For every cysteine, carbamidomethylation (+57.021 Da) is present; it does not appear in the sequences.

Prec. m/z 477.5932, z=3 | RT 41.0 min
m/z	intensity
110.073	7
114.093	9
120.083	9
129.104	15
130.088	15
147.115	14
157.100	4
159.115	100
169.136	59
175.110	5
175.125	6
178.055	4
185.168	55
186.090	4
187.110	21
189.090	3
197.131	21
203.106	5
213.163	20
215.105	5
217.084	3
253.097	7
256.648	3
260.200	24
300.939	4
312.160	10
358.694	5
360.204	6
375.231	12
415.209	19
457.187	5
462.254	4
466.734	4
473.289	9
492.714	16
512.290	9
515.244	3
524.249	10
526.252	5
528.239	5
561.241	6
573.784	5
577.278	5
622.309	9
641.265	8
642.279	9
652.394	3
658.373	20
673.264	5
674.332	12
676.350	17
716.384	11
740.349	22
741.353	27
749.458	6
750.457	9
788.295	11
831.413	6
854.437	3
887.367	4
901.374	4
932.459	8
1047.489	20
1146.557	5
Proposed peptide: KMADDLVGQINAR
Conf.: strong
PTMs: none
Molecular formula: C59H103N19O20S
Error: +16.1 ppm
Share of listed intensity explained: 5%
Cleavages seen: 4 of 12
Precursor neutral mass: 1429.758 Da
Order not shown by the fragments: K1-D5, L6-V7, G8-Q9, N11-R13
Matched peaks:
  658.373 y(6)
  473.289 y(4)
  360.204 y(3)
  561.241 b(5)

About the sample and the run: Sample details: material: bacterial cells; medium: meat simulation medium; time: exponential growth phase. The protease here was trypsin. The measurements used Q Exactive HF-X as the mass spectrometer and HCD for fragmentation.